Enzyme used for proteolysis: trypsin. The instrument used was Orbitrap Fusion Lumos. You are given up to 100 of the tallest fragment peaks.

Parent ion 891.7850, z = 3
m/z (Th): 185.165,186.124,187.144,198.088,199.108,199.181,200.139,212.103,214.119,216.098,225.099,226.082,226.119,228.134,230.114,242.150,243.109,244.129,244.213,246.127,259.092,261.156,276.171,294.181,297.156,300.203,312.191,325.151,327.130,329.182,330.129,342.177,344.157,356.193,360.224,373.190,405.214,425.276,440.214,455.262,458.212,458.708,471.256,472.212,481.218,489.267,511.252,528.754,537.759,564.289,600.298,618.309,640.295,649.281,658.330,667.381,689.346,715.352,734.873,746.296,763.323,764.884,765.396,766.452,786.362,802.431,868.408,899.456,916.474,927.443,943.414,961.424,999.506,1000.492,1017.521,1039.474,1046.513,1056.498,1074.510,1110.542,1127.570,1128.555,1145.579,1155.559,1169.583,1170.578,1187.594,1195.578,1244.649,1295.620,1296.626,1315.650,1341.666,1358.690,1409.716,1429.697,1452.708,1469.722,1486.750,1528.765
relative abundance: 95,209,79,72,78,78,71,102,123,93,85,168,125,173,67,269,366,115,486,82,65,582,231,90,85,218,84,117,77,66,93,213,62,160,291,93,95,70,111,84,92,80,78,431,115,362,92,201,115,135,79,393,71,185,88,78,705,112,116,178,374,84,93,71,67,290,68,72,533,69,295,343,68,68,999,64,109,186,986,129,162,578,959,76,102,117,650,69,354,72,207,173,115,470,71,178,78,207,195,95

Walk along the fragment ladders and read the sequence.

Taking the precursor at m/z 891.7850 with its charge of 3+, we get a neutral mass of 2672.333 Da.

y series (read from the C-terminus; start 19.018, water plus a proton):
y2 261.156: +242.138 = a gap (could be E + L/I, or K + N, in either order)
y3 360.224: +99.068 = V
y4 489.267: +129.043 = E
y5 618.309: +129.042 = E
y6 689.346: +71.037 = A
y7 802.431: +113.085 = L/I
y8 916.474: +114.043 = N
y9 1017.521: +101.047 = T
y10 1145.579: +128.058 = Q
y11 1244.649: +99.070 = V
y12 1358.690: +114.041 = N
y13 1486.750: +128.060 = Q
Whole peptide (MH+) minus the last y ion: 1186.59 = an unread stretch

b series, read from the N-terminus, beginning at a proton (1.007):
b2 276.171: +275.164 = a gap (could be F + K, in either order)
b3 405.214: +129.043 = E
b5 649.281: +244.067 = a gap (could be D + E, in either order)
b6 763.323: +114.042 = N
b8 961.424: +198.101 = a gap (could be P + T, in either order)
b9 1074.510: +113.086 = L/I
b10 1187.594: +113.084 = L/I
b11 1315.650: +128.056 = Q
b12 1429.697: +114.047 = N
b13 1528.765: +99.068 = V

These singly charged ions give only part of the sequence: (275.164 Da)E(244.067 Da)N(198.101 Da)LLQNVQTNLAEEV(242.138 Da). Any L could be I.

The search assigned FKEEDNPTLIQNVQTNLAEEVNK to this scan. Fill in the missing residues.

The gap of 275.164 is FK, calculated 275.163.
The gap of 244.067 is ED, calculated 244.070.
The gap of 198.101 is PT, calculated 198.100.
The gap of 242.138 is NK, calculated 242.138.
Peptide mass: 2672.329 Da (calculated).

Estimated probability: 99%
Explained peaks: 1017.52 y9, 1074.51 b9, 1145.58 y10, 689.35 y6, 1187.59 b10, 261.16 y2, 1128.56 y10-NH3, 916.47 y8, 1358.69 y12, 472.21 b8-H2O++, 618.31 y5, 763.32 b6, 243.11 QN internal, 489.27 y4, 1244.65 y11, 961.42 b8, 943.41 b8-H2O, 360.22 y3, 802.43 y7, 242.15 IQ internal, 276.17 b2, 342.18 QNV internal, 186.12 NV-CO internal, 1469.72 y13-NH3, 528.75 b9-H2O++, 1486.75 y13, 1056.50 b9-H2O, 649.28 b5, 1429.70 b12, 746.30 b6-NH3, 228.13 VQ internal, 1315.65 b11, 1127.57 y10-H2O, 356.19 IQN internal, 564.29 y10-H2O++, 214.12 NV internal, 1170.58 b10-NH3, 734.87 y13-H2O++, 244.13 y2-NH3, 481.22 b8++, 1341.67 y12-NH3, 537.76 b9++, 715.35 b12++, 1046.51 a9, 212.10 NP internal, 1169.58 b10-H2O, 405.21 b3, 1528.77 b13, 216.10 TN internal, 330.13 AEE internal, 294.18 PTL-H2O internal, 658.33 b11++, 455.26 IQNV internal, 312.19 PTL internal, 764.88 b13++, 600.30 y5-H2O, 199.11 PT internal, 667.38 PTLIQN internal, 471.26 y4-H2O, 327.13 DNP internal, 198.09 TN-H2O internal, 200.14 VQ-CO internal, 425.28 PTLI internal, 1000.49 y9-NH3, 999.51 y9-H2O, 230.11 QT internal, 329.18 VQT internal, 259.09 EE internal, 344.16 QTN internal